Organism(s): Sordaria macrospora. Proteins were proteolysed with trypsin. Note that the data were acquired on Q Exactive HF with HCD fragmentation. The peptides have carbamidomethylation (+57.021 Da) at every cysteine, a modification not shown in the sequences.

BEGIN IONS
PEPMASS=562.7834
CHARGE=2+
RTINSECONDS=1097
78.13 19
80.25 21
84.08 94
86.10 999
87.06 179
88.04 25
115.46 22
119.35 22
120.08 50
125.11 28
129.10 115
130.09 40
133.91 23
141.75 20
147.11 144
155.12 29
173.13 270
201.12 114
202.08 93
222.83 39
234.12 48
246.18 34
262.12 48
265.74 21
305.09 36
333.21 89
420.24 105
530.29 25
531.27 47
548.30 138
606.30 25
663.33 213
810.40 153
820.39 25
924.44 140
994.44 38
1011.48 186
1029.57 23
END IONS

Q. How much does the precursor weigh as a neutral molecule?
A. 1123.552 Da, i.e. (m/z − 1.00728) × 2.

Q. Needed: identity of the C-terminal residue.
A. Lysine, symbol K.

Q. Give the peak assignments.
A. 84.08 (immonium K-NH3), 86.10 (immonium L/I), 87.06 (immonium N), 88.04 (immonium D), 120.08 (immonium F), 129.10 (y(1)-H2O), 130.09 (y(1)-NH3), 147.11 (y(1)), 173.13 (a(2)), 201.12 (b(2)), 202.08 (internal-SN), 234.12 (internal-NF-CO), 246.18 (y(2)), 262.12 (internal-NF), 333.21 (y(3)), 420.24 (y(4)), 530.29 (y(5)-H2O), 531.27 (y(5)-NH3), 548.30 (y(5)), 663.33 (y(6)), 810.40 (y(7)), 924.44 (y(8)), 994.44 (y(9)-NH3), 1011.48 (y(9))

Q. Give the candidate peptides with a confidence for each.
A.
1) LSNFDQSSVK [0.99]

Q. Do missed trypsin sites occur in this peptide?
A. No site was missed.